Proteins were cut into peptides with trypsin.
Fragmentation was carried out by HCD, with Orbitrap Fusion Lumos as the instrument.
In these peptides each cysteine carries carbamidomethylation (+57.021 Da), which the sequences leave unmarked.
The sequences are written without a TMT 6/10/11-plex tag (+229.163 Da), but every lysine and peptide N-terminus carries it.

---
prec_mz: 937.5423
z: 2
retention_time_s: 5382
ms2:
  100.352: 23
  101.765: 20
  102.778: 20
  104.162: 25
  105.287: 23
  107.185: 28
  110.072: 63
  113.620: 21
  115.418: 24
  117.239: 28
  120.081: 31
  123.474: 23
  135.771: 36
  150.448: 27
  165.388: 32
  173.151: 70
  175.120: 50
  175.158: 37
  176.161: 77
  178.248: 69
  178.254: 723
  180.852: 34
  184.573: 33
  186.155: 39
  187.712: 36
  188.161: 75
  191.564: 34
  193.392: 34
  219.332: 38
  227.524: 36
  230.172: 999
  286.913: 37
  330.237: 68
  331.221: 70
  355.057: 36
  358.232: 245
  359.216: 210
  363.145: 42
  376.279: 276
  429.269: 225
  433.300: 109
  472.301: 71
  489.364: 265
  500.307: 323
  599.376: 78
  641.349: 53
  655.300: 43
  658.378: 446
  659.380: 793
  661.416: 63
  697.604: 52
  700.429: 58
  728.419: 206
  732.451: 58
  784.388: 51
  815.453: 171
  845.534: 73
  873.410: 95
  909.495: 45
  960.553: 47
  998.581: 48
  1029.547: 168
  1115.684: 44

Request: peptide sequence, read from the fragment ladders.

The precursor m/z of 937.5423 at charge 2+ translates to a neutral mass of 1873.070 Da.

y series, read from the C-terminus, beginning at water plus a proton (19.018):
y1 376.279: +357.261 = K(+229.16)
y2 489.364: +113.085 = L/I
y4 661.416: +172.052 = a gap (could be D + G, in either order)
y5 732.451: +71.035 = A
y6 845.534: +113.083 = L/I
How far from the last y ion to MH+? 1028.54 = residues not identified by this step

b series, reading in from the N-terminus, initial value a proton (1.007):
b1 358.232: +357.225 = Q with the terminal +229.16
b2 429.269: +71.037 = A
b3 500.307: +71.038 = A
b4 599.376: +99.069 = V
b5 728.419: +129.043 = E
b6 815.453: +87.034 = S
b8 1029.547: +214.094 = a gap (could be D + V, in either order)

So far the sequence reads QAAVES[214.094 Da]LA[172.052 Da]LK, with masses in place of the unread parts. L = Leu or Ile.

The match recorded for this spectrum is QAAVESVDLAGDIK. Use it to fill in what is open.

- VD: calculated 214.095, observed 214.094
- GD: calculated 172.048, observed 172.052
The peptide's calculated mass is 1873.056 Da.

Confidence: very high
Assignments: 230.17 whole tag | 500.31 b3+ | 376.28 y1+ | 489.36 y2+ | 358.23 b1+ | 429.27 b2+ | 728.42 b5+ | 815.45 b6+ | 1029.55 b8+ | 599.38 b4+ | 845.53 y6+ | 330.24 a1+ | 661.42 y4+ | 732.45 y5+ | 700.43 a5+